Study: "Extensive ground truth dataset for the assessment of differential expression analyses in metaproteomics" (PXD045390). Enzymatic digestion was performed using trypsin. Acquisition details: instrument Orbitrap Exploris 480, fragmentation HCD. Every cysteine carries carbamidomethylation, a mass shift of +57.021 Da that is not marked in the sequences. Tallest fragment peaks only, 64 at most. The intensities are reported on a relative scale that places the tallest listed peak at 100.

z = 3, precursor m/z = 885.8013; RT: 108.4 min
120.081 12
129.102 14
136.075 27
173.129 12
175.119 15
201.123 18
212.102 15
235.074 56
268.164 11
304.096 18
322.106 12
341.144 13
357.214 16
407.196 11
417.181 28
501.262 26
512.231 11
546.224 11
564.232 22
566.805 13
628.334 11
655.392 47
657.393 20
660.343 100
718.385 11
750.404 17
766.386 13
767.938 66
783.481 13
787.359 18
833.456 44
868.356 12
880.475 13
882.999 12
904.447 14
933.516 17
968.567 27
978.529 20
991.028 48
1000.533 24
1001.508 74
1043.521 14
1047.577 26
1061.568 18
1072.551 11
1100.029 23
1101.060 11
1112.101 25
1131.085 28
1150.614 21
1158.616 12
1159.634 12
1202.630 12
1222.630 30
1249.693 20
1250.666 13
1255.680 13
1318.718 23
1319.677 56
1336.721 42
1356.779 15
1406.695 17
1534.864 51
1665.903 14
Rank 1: VTSGGAHGVLVTAVSPPAFSQALSM(ox)VR
Match confidence: fairly high, 90%
Chemical formula: C116H191N33O36S; Precursor mass error: -1.1 ppm; Matched intensity: 30%; Bonds covered: 8 of 26; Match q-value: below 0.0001; Measured neutral mass: 2654.382 Da
Fragment annotation: 120.081 imm(F), 173.129 a2, 175.119 y1, 201.123 b2, 566.805 b13-H2O++, 660.343 y12++, 766.386 b9, 978.529 b11, 1061.568 b12-H2O, 1150.614 b13, 1222.630 y11, 1249.693 b14, 1255.680 y12-CH4SO, 1318.718 b15-H2O, 1319.677 y12, 1336.721 b15, 1406.695 y13
Probable second peptide in the scan: M(ox)SSIEIDTVMPQDLINAKPAAAAVR (3+), giving 235.074 b2, 322.106 b3, 564.232 b5, 655.392 y7, 783.481 y8, 968.567 y10, 1534.864 y15, 1665.903 y16